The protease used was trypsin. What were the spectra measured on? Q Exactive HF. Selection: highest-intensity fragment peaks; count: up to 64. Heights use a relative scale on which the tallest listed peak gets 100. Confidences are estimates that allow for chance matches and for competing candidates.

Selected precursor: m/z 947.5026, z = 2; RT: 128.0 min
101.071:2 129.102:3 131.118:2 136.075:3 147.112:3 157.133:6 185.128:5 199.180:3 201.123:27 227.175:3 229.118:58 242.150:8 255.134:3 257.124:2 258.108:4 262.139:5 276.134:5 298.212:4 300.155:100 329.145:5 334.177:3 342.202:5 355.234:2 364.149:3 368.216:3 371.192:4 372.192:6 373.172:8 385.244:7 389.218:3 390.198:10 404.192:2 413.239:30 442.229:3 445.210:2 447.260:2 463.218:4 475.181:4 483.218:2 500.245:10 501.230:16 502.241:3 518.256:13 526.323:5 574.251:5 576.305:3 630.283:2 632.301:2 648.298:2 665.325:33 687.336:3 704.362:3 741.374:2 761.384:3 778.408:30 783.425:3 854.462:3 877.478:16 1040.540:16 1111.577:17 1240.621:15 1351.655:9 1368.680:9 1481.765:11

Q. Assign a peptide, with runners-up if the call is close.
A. DLAILQEAYVLFQQDK
Reliability: secure, 99%

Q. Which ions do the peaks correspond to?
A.
mz,ion
147.112,y_1
262.139,y_2
390.198,y_3
518.256,y_4
665.325,y_5
778.408,y_6
877.478,y_7
1040.540,y_8
1111.577,y_9
1240.621,y_10
1368.680,y_11
1481.765,y_12
229.118,b_2
300.155,b_3
413.239,b_4
526.323,b_5
783.425,b_7
854.462,b_8
129.102,y_1-H2O
373.172,y_3-NH3
500.245,y_4-H2O
501.230,y_4-NH3
648.298,y_5-NH3
761.384,y_6-NH3
1351.655,y_11-NH3
201.123,a_2
385.244,a_4
157.133,int. LA-CO
185.128,int. LA
199.180,int. IL-CO
227.175,int. IL
242.150,int. LQ
257.124,int. QQ
258.108,int. QE
276.134,int. FQ
298.212,int. LAI
329.145,int. QEA
334.177,int. AYV
355.234,int. ILQ
364.149,int. EAY
371.192,int. LQE
389.218,int. LFQ
404.192,int. FQQ
442.229,int. LQEA
447.260,int. AYVL
463.218,int. EAYV
101.071,Imm-Q
136.075,Imm-Y

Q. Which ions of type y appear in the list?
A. y1, y2, y3, y4, y5, y6, y7, y8, y9, y10, y11 and y12.